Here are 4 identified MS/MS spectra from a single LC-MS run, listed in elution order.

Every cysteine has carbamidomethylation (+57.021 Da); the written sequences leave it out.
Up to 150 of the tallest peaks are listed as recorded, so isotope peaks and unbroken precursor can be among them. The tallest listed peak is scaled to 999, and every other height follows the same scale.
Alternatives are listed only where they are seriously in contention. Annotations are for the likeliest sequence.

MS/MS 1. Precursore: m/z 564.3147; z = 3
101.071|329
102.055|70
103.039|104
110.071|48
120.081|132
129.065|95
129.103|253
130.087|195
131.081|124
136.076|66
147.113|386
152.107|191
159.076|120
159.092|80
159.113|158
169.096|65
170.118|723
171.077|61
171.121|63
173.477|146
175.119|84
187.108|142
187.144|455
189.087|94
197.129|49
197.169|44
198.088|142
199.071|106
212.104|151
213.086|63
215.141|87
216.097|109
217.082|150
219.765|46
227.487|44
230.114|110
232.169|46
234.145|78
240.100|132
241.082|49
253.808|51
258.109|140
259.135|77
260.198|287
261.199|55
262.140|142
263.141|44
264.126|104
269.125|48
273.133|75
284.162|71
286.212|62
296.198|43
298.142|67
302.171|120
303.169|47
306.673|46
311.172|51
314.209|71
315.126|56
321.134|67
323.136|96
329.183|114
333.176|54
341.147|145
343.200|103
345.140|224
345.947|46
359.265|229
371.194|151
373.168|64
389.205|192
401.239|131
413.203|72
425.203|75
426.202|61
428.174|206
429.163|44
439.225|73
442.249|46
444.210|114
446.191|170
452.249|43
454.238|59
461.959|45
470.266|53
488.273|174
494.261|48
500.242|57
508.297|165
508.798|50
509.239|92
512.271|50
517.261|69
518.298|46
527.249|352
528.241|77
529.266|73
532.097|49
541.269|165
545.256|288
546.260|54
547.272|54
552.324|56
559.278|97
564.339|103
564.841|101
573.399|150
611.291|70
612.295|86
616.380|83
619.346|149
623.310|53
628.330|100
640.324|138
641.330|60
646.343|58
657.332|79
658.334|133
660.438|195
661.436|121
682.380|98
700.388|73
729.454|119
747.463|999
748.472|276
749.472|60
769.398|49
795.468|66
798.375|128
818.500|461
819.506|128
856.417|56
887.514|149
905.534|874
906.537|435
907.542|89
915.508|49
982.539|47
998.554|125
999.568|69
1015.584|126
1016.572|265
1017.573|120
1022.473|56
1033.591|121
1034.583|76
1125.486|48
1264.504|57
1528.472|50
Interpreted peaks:
m/z 101.071: immonium Q
m/z 102.055: immonium E
m/z 129.103: y_1-H2O
m/z 130.087: y_1-NH3
m/z 131.081: int. SA-CO
m/z 147.113: y_1
m/z 159.076: int. SA
m/z 159.113: a_2
m/z 169.096: b_2-H2O
m/z 187.108: b_2
m/z 187.144: int. TL-CO
m/z 189.087: int. SE-CO
m/z 197.129: int. TL-H2O
m/z 198.088: int. QS-H2O
m/z 199.071: int. SE-H2O
m/z 212.104: int. QT-H2O
m/z 215.141: int. TL
m/z 216.097: int. QS
m/z 217.082: int. SE
m/z 230.114: int. QT
m/z 240.100: int. EQ-H2O
m/z 258.109: int. EQ
m/z 260.198: y_2
m/z 261.199: y_2 iso1
m/z 284.162: int. SK[+86.0368]-H2O
m/z 286.212: int. K[+86.0368]V-CO
m/z 298.142: b_3-H2O
m/z 302.171: int. SK[+86.0368]
m/z 311.172: int. LQS-H2O
m/z 314.209: int. K[+86.0368]V
m/z 329.183: int. LQS
m/z 343.200: int. QTL
m/z 345.140: int. SEQ
m/z 359.265: y_3
m/z 371.194: int. SSK[+86.0368]-H2O
m/z 389.205: int. SSK[+86.0368]
m/z 401.239: y_7-NH3^2+
m/z 444.210: b_4
m/z 446.191: int. SEQT
m/z 488.273: int. SSK[+86.0368]V
m/z 508.297: y_9-H2O^2+
m/z 508.798: y_9-H2O^2+ iso1
m/z 517.261: a_5
m/z 527.249: b_5-H2O
m/z 545.256: b_5
m/z 546.260: b_5 iso1
m/z 573.399: y_4
m/z 729.454: y_6-H2O
m/z 747.463: y_6
m/z 748.472: y_6 iso1
m/z 749.472: y_6 iso2
m/z 818.500: y_7
m/z 819.506: y_7 iso1
m/z 887.514: y_8-H2O
m/z 905.534: y_8
m/z 906.537: y_8 iso1
m/z 907.542: y_8 iso2
m/z 1015.584: y_9-H2O
m/z 1016.572: y_9-NH3
m/z 1017.573: y_9-NH3 iso1
m/z 1033.591: y_9
Matches:
#1 VSEQTLQSASSK[+86.0368]VLK	probable
Precursor error: +4.4 ppm | Cleavages seen: 11 of 14 | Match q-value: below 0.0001 | Protein: Synaptojanin-1 (Synj1, Q8CHC4) | Order not shown by the fragments: V1-S2, E3-Q4

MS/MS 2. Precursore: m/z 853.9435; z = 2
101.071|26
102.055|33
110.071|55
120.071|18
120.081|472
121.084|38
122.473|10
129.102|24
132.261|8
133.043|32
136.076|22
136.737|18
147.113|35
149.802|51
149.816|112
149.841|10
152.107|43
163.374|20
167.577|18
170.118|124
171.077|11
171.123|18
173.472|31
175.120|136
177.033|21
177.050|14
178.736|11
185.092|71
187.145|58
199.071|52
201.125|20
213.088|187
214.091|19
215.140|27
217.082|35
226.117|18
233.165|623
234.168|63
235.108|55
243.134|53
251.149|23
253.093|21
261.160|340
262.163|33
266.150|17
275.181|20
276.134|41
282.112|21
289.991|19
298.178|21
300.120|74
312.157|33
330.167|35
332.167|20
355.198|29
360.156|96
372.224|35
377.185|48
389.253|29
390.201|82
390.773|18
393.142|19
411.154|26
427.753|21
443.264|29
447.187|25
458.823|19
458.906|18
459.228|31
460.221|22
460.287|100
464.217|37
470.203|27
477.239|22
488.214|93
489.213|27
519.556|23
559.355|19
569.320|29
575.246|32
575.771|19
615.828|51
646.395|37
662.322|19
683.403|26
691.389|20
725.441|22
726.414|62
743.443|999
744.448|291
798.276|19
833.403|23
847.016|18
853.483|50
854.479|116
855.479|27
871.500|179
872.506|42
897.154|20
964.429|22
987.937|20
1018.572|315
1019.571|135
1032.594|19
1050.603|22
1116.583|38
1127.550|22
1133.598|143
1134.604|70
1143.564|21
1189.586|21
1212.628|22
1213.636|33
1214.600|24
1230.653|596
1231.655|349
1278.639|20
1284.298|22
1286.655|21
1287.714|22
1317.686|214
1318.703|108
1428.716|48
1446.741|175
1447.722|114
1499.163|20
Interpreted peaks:
m/z 101.071: immonium Q
m/z 102.055: immonium E
m/z 120.081: immonium F
m/z 121.084: immonium F iso1
m/z 175.120: y_1
m/z 185.092: int. SP
m/z 199.071: int. ES-H2O
m/z 213.088: int. PD
m/z 214.091: int. PD iso1
m/z 215.140: int. LE-CO
m/z 217.082: int. ES
m/z 233.165: a_2
m/z 234.168: a_2 iso1
m/z 243.134: int. LE
m/z 261.160: b_2
m/z 262.163: b_2 iso1
m/z 276.134: int. FQ
m/z 282.112: int. SPD-H2O
m/z 300.120: int. SPD
m/z 312.157: int. LES-H2O
m/z 330.167: int. LES
m/z 355.198: int. PSVA
m/z 360.156: int. PDF
m/z 372.224: y_2-NH3
m/z 389.253: y_2
m/z 390.201: b_3
m/z 443.264: y_3-NH3
m/z 447.187: int. SPDF
m/z 459.228: b_4-H2O
m/z 460.221: int. FQPS
m/z 460.287: y_3
m/z 477.239: b_4
m/z 488.214: int. PDFQ
m/z 489.213: int. PDFQ iso1
m/z 559.355: y_4
m/z 615.828: y_10^2+
m/z 646.395: y_5
m/z 725.441: y_6-H2O
m/z 726.414: y_6-NH3
m/z 743.443: y_6
m/z 744.448: y_6 iso1
m/z 871.500: y_7
m/z 872.506: y_7 iso1
m/z 964.429: b_8
m/z 1018.572: y_8
m/z 1019.571: y_8 iso1
m/z 1116.583: y_9-NH3
m/z 1133.598: y_9
m/z 1134.604: y_9 iso1
m/z 1212.628: y_10-H2O
m/z 1213.636: y_10-NH3
m/z 1230.653: y_10
m/z 1231.655: y_10 iso1
m/z 1317.686: y_11
m/z 1428.716: y_12-H2O
m/z 1446.741: y_12
Matches:
#1 FLESPDFQPSVAK[+86.0368]R	probable
Precursor error: +2.9 ppm | Cleavages seen: 12 of 13 | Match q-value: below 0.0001 | Protein: Serine/threonine-protein phosphatase 2A 56 kDa regulatory subunit beta isoform (Ppp2r5b, Q6PD28) | Order not shown by the fragments: F1-L2

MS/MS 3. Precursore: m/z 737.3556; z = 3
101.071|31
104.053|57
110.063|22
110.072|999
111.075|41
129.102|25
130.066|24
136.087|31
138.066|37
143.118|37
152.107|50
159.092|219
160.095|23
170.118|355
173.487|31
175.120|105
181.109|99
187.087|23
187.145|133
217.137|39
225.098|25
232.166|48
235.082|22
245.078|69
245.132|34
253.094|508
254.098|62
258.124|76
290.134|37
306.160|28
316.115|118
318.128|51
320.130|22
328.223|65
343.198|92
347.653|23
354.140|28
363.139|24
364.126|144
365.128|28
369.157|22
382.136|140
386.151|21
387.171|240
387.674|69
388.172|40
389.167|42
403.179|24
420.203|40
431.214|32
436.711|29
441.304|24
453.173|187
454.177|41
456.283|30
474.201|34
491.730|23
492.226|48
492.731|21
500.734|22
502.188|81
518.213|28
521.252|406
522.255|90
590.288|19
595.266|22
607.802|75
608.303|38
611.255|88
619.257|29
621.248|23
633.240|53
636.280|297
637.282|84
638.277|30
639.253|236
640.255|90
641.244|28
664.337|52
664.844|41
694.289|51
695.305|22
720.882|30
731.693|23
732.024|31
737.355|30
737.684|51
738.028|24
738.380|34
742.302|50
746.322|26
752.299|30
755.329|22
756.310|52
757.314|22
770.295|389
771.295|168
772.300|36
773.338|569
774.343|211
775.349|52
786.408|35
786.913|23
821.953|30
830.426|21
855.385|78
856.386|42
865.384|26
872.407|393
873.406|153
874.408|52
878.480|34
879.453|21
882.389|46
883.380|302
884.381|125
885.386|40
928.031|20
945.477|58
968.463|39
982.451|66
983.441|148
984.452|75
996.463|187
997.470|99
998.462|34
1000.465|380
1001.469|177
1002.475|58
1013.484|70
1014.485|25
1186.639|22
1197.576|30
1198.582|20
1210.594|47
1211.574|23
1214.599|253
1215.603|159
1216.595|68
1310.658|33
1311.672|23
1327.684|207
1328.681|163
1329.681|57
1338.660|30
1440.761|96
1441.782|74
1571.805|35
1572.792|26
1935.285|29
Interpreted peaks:
m/z 101.071: immonium Q
m/z 104.053: immonium M
m/z 110.072: immonium H
m/z 111.075: immonium H iso1
m/z 159.092: immonium W
m/z 160.095: immonium W iso1
m/z 175.120: y_1
m/z 217.137: int. MI-CO
m/z 225.098: a_2
m/z 235.082: b_2-H2O
m/z 245.078: int. DE
m/z 245.132: int. MI
m/z 253.094: b_2
m/z 254.098: b_2 iso1
m/z 258.124: int. AW
m/z 290.134: int. WM-CO
m/z 306.160: y_2
m/z 316.115: int. DEA
m/z 318.128: int. WM
m/z 320.130: b_5^2+
m/z 328.223: int. LK[+86.0368]
m/z 343.198: int. K[+86.0368]Q
m/z 354.140: a_3
m/z 364.126: b_3-H2O
m/z 365.128: b_3-H2O iso1
m/z 382.136: b_3
m/z 387.171: y_6^2+
m/z 387.674: y_6^2+ iso1
m/z 388.172: y_6^2+ iso2
m/z 389.167: int. AWM
m/z 403.179: y_3-NH3
m/z 420.203: y_3
m/z 431.214: int. WMI
m/z 436.711: y_7^2+
m/z 453.173: b_4
m/z 454.177: b_4 iso1
m/z 456.283: int. LK[+86.0368]Q
m/z 491.730: y_8-H2O^2+
m/z 492.226: y_8-NH3^2+
m/z 492.731: y_8-NH3^2+ iso1
m/z 500.734: y_8^2+
m/z 521.252: y_4
m/z 522.255: y_4 iso1
m/z 607.802: y_9^2+
m/z 608.303: y_9^2+ iso1
m/z 611.255: a_5
m/z 619.257: y_5-NH3
m/z 621.248: b_5-H2O
m/z 636.280: y_5
m/z 637.282: y_5 iso1
m/z 639.253: b_5
m/z 640.255: b_5 iso1
m/z 720.882: y_11^2+
m/z 737.355: precursor^3+
m/z 737.684: precursor^3+ iso1
m/z 742.302: a_6
m/z 755.329: y_6-H2O
m/z 756.310: y_6-NH3
m/z 757.314: y_6-NH3 iso1
m/z 770.295: b_6
m/z 771.295: b_6 iso1
m/z 772.300: b_6 iso2
m/z 773.338: y_6
m/z 774.343: y_6 iso1
m/z 775.349: y_6 iso2
m/z 786.408: y_12^2+
m/z 786.913: y_12^2+ iso1
m/z 855.385: y_7-NH3
m/z 856.386: y_7-NH3 iso1
m/z 872.407: y_7
m/z 873.406: y_7 iso1
m/z 874.408: y_7 iso2
m/z 879.453: y_13^2+
m/z 883.380: b_7
m/z 884.381: b_7 iso1
m/z 885.386: b_7 iso2
m/z 968.463: a_8
m/z 982.451: y_8-H2O
m/z 983.441: y_8-NH3
m/z 984.452: y_8-NH3 iso1
m/z 996.463: b_8
m/z 997.470: b_8 iso1
m/z 1000.465: y_8
m/z 1001.469: y_8 iso1
m/z 1002.475: y_8 iso2
m/z 1197.576: y_9-NH3
m/z 1198.582: y_9-NH3 iso1
m/z 1210.594: b_9
m/z 1214.599: y_9
m/z 1215.603: y_9 iso1
m/z 1310.658: y_10-NH3
m/z 1311.672: y_10-NH3 iso1
m/z 1327.684: y_10
m/z 1328.681: y_10 iso1
m/z 1329.681: y_10 iso2
m/z 1338.660: b_10
m/z 1440.761: y_11
m/z 1571.805: y_12
Matches:
#1 HDEAWMILK[+86.0368]QVHDTNMR	probable
Precursor error: +1.9 ppm | Cleavages seen: 15 of 16 | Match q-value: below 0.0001 | Protein: Synaptic vesicle glycoprotein 2B (Sv2b, Q8BG39) | Order not shown by the fragments: H1-D2

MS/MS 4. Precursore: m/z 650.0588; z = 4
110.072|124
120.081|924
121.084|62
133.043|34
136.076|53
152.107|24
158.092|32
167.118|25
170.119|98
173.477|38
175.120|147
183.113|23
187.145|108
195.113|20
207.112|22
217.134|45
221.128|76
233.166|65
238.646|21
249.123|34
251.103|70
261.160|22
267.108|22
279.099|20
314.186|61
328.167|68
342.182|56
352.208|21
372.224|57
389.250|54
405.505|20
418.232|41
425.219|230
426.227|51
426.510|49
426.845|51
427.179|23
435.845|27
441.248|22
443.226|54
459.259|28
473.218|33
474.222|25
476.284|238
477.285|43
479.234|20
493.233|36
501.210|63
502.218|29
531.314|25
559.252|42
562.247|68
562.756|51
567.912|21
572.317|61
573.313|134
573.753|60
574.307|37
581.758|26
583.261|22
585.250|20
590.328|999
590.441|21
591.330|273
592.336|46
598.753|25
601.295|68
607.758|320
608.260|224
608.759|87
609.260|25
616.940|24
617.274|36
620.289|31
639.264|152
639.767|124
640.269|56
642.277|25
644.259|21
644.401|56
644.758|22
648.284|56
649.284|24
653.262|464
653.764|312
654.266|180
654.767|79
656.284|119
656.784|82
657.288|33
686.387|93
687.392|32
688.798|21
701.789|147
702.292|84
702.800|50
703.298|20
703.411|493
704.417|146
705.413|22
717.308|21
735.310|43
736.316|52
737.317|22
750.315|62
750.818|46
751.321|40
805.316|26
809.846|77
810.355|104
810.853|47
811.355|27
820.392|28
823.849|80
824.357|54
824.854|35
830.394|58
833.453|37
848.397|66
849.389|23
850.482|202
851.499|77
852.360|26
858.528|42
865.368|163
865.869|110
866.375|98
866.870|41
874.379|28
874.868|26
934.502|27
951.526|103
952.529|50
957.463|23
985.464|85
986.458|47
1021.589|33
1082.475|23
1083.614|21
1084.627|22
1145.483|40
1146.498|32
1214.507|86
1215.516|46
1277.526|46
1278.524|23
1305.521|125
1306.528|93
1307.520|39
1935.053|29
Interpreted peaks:
m/z 110.072: immonium H
m/z 120.081: immonium F
m/z 121.084: immonium F iso1
m/z 133.043: immonium C(cam)
m/z 158.092: y_1-NH3
m/z 167.118: int. PP-CO
m/z 175.120: y_1
m/z 195.113: int. PP
m/z 207.112: a_2
m/z 221.128: int. FT-CO
m/z 233.166: int. FL-CO
m/z 238.646: y_3^2+
m/z 249.123: int. FT
m/z 261.160: int. FL
m/z 267.108: int. EH
m/z 342.182: int. PPF
m/z 352.208: y_5^2+
m/z 372.224: y_2-NH3
m/z 389.250: y_2
m/z 435.845: b_10^3+
m/z 459.259: y_3-NH3
m/z 473.218: a_4
m/z 476.284: y_3
m/z 477.285: y_3 iso1
m/z 493.233: b_8^2+
m/z 501.210: b_4
m/z 502.218: b_4 iso1
m/z 572.317: y_4-H2O
m/z 590.328: y_4
m/z 591.330: y_4 iso1
m/z 592.336: y_4 iso2
m/z 620.289: a_5
m/z 644.259: b_10-H2O^2+
m/z 644.758: b_10-H2O^2+ iso1
m/z 648.284: b_5
m/z 649.284: b_5 iso1
m/z 653.262: b_10^2+
m/z 653.764: b_10^2+ iso1
m/z 654.266: b_10^2+ iso2
m/z 654.767: b_10^2+ iso3
m/z 686.387: y_5-NH3
m/z 687.392: y_5-NH3 iso1
m/z 701.789: b_11^2+
m/z 702.292: b_11^2+ iso1
m/z 702.800: b_11^2+ iso2
m/z 703.298: b_11^2+ iso3
m/z 703.411: y_5
m/z 704.417: y_5 iso1
m/z 717.308: b_6-H2O
m/z 735.310: b_6
m/z 750.315: b_12^2+
m/z 750.818: b_12^2+ iso1
m/z 751.321: b_12^2+ iso2
m/z 823.849: b_13^2+
m/z 824.357: b_13^2+ iso1
m/z 824.854: b_13^2+ iso2
m/z 830.394: b_7-H2O
m/z 833.453: y_6-NH3
m/z 848.397: b_7
m/z 850.482: y_6
m/z 865.368: b_14-H2O^2+
m/z 865.869: b_14-H2O^2+ iso1
m/z 866.375: b_14-H2O^2+ iso2
m/z 866.870: b_14-H2O^2+ iso3
m/z 874.379: b_14^2+
m/z 934.502: y_7-NH3
m/z 951.526: y_7
m/z 952.529: y_7 iso1
m/z 957.463: a_8
m/z 985.464: b_8
m/z 1145.483: b_9
m/z 1277.526: a_10
m/z 1278.524: a_10 iso1
m/z 1305.521: b_10
m/z 1306.528: b_10 iso1
m/z 1307.520: b_10 iso2
Matches:
#1 FSEHFSIHCCPPFTFLNSK[+86.0368]R	probable
Precursor error: +2.7 ppm | Cleavages seen: 16 of 19 | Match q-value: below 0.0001 | Protein: Myelin-associated oligodendrocyte basic protein (Mobp, Q9D2P8) | Order not shown by the fragments: F1-H4

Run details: The biological source of the sample is Mus musculus. Proteolytic enzyme: trypsin. Mass spectrometer Q Exactive Plus, fragmentation HCD.